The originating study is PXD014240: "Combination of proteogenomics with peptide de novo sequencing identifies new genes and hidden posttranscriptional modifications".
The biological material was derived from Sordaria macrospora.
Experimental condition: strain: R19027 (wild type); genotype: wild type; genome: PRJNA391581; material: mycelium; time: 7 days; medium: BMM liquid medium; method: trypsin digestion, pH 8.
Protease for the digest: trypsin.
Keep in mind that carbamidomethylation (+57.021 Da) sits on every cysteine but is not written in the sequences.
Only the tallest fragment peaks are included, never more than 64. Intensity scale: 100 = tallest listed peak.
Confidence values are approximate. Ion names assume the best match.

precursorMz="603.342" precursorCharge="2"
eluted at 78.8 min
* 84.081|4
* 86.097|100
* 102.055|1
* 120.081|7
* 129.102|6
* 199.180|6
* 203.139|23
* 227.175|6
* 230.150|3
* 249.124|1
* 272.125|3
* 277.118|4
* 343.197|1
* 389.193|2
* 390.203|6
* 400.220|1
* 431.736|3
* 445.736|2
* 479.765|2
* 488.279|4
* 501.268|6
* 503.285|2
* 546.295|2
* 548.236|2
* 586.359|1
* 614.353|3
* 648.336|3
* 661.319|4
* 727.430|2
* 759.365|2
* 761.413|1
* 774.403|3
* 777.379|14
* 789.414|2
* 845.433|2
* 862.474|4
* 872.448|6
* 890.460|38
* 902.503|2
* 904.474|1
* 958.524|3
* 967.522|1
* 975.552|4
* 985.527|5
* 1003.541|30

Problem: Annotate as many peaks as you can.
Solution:
* 203.139 = y2 +IA
* 230.150 = b2 +TK
* 501.268 = b5 +DGV
* 648.336 = b6 +F
* 777.379 = b7 +E
* 389.193 = b7++
* 890.460 = b8 +L
* 445.736 = b8++
* 1003.541 = b9 +L
* 958.524 = y9-H2O
* 759.365 = b7-H2O
* 872.448 = b8-H2O
* 985.527 = b9-H2O
* 862.474 = a8
* 975.552 = a9
* 199.180 = int LL-CO
* 227.175 = int LL
* 249.124 = int FE-CO
* 272.125 = int DGV
* 277.118 = int FE
* 390.203 = int FEL
* 400.220 = int KDGV
* 503.285 = int FELL
* 84.081 = immonium K-NH3
* 86.097 = immonium L/I
* 102.055 = immonium E
* 120.081 = immonium F

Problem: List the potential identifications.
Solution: TKDGVFELLIA (very strong, 99%)

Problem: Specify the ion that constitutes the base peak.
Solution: It is immonium L/I at m/z 86.097: the immonium ion of leucine or isoleucine.

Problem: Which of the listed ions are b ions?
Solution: b2, b5, b6, b7, b8 and b9.

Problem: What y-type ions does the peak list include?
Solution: y2.